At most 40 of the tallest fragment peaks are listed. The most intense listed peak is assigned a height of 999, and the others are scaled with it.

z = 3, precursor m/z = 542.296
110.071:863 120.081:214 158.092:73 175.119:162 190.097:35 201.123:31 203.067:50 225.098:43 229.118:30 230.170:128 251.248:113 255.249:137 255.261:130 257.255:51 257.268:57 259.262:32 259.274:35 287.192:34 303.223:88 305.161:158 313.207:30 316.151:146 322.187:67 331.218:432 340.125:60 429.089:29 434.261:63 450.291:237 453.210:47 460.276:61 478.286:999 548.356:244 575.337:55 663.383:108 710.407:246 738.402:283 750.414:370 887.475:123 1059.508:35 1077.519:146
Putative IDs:
  (tmt)-TFPYHSDLIFR [high, 99%]
PTMs: a TMT 6/10/11-plex tag on the N-terminus | Formula: C75[13C]4H114N17[15N]O19 | Calculated monoisotopic mass: 1623.8612 Da | Bonds covered: 9 of 10 | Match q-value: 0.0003 | From protein: aromatase (A0A3Q2D765) | Residues: 234-244 | Species: Cyprinodon variegatus | Neutral mass: 1623.866 Da | Stretches of unproven order: none
Annotation: 478.286: b2, 110.071: imm(H), 331.218: b1, 750.414: y6, 738.402: b4, 710.407: a4, 548.356: y4, 450.291: a2, 120.081: imm(F), 175.119: y1, 305.161: y2-NH3, 316.151: SDL internal, 1077.519: b7, 230.170: tag ion, 887.475: y7, 663.383: y5, 303.223: a1, 158.092: y1-NH3, 322.187: y2, 460.276: b2-H2O, 340.125: HSD internal, 575.337: b3, 203.067: SD internal, 453.210: HSDL internal, 225.098: HS internal, 1059.508: b7-H2O, 201.123: DL-CO internal, 229.118: DL internal

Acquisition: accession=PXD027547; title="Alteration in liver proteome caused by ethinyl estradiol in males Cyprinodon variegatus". Material from Cyprinodon variegatus was analysed. Conditions of this sample: run type: fraction series; material: liver; sex: male; TMT mix: 5 ethinyl estradiol 100 ng/L pools and 5 solvent control (DMSO) pools; time: 7 days exposure. For digestion, trypsin was used. For these measurements the instrument was LTQ Orbitrap Elite.